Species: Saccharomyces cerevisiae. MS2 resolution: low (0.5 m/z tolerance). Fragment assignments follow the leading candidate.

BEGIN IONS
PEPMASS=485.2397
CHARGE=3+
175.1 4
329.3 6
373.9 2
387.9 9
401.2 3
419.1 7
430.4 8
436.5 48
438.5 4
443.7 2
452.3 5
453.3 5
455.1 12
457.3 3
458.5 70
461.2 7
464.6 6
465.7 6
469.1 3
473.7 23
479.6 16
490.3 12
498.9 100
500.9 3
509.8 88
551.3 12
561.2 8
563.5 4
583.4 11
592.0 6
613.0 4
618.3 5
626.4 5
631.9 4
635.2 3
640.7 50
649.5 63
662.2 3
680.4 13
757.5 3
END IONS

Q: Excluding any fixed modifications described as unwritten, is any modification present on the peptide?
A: Yes, as follows: a TMT 6/10/11-plex tag on the N-terminus and carbamidomethylation on C3.

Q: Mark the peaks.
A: y(1) +R at 175.1, y(3) +FN at 436.5, y(4) +D at 551.3, y(5) +E at 680.4, y(7)++ +C(cam)R at 498.9, y(8)++ +E at 563.5, b(1) +(tmt)-V at 329.3, b(2) +E at 458.5, b(3) +C(cam) at 618.3, b(4)++ +R at 387.9, b(5)++ +E at 452.3, b(6)++ +D at 509.8, b(7)++ +F at 583.4, b(8)++ +N at 640.7, a(2) at 430.4, parent-H2O+++ at 479.6

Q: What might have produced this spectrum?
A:
1. (tmt)-VEC(cam)REDFNR [0.99]